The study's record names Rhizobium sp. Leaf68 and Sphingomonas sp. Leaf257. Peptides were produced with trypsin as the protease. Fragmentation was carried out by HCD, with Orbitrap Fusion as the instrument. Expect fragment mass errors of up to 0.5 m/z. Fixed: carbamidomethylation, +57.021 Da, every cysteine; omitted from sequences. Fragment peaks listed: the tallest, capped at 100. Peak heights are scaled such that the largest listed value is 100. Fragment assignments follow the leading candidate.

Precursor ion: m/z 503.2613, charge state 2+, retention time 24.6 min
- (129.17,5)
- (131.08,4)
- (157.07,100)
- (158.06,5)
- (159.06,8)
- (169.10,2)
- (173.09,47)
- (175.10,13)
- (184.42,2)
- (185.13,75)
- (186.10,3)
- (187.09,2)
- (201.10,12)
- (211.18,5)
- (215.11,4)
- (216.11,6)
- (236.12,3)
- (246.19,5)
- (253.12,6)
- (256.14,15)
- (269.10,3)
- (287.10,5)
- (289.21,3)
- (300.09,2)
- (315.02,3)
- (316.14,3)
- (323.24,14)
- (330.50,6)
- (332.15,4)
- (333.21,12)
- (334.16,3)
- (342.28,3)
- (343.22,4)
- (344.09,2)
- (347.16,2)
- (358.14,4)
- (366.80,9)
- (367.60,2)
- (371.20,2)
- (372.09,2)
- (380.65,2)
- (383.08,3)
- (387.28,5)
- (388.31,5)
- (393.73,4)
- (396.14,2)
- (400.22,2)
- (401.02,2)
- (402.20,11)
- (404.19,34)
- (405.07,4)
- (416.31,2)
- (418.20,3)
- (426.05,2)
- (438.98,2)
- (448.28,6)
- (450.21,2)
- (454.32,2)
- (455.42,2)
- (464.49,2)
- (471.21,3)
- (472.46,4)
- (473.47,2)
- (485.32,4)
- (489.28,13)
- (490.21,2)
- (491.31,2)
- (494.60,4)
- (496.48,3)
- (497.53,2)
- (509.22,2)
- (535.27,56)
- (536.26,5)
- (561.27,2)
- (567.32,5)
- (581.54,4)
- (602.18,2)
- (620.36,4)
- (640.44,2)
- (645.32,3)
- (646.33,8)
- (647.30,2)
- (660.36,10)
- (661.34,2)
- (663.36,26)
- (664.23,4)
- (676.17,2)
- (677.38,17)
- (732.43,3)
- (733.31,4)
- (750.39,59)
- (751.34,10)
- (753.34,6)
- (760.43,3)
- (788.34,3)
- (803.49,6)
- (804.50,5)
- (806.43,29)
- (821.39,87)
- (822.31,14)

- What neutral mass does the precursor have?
  It comes to 1004.508 Da, via (m/z − 1.00728) × 2.

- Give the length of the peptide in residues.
  Its length is 10 residues.

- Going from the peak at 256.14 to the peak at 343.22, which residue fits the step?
  The residue matching the gap of 87.08 is serine (S), residue mass 87.03.

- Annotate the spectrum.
  157.07 a2+ or y1-H2O+; 175.10 y1+; 185.13 b2+; 246.19 y2+; 256.14 b3+; 316.14 y3-NH3+; 323.24 y6-H2O++; 333.21 y3+; 343.22 b4+; 366.80 y7-H2O++; 402.20 y8-H2O++; 404.19 y4+; 405.07 y4+ iso1; 454.32 b5-NH3+; 471.21 b5+; 535.27 y5+; 536.26 y5+ iso1; 646.33 y6-NH3+; 647.30 y6-NH3+ iso1; 663.36 y6+; 664.23 y6+ iso1; 733.31 y7-NH3+; 750.39 y7+; 751.34 y7+ iso1; 760.43 b8+; 821.39 y8+; 822.31 y8+ iso1

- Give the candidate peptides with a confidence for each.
  ALASQMASAR
Confidence: 0.99
Not ruled out: none close

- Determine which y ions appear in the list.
  y1, y2, y3, y4, y5, y6, y7 and y8.

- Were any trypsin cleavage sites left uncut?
  There are none.

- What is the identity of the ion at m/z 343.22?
  m/z 343.22 is b4+: the first 4 residues (ALAS), charge 1+.

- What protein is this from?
  DNA topoisomerase 1 (topA, A0ABU5LTK6, Sphingomonas sanguinis), residues 369 to 378; number of other genes with the same peptide: 1.